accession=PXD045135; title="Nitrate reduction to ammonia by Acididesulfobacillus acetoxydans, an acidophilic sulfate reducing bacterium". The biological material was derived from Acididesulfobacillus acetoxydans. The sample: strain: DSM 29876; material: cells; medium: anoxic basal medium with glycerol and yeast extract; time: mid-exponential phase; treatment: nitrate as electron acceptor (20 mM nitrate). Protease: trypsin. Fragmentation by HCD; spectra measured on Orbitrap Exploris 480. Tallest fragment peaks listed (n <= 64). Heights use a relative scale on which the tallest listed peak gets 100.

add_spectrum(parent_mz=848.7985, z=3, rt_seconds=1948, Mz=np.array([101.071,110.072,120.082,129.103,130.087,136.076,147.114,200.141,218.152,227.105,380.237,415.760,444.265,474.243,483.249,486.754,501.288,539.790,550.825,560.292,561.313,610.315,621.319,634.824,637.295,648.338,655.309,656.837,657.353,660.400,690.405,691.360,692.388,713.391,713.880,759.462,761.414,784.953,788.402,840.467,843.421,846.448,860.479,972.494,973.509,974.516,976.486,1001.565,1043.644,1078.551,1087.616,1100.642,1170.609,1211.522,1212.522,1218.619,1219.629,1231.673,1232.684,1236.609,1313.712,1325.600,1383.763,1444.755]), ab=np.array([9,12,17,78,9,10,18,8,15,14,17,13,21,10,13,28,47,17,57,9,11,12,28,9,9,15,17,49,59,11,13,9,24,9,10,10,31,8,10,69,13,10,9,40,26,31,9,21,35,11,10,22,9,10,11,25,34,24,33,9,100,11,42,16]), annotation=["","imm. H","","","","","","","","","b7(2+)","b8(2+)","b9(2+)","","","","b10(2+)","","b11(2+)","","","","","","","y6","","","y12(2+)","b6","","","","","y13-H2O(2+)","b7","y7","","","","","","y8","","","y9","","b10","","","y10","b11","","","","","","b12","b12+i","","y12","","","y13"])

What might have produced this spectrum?
RHAPVVVAGNVMPELNVLSVESAR
Probability: 0.99

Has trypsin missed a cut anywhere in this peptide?
1; cleavage was missed after R1.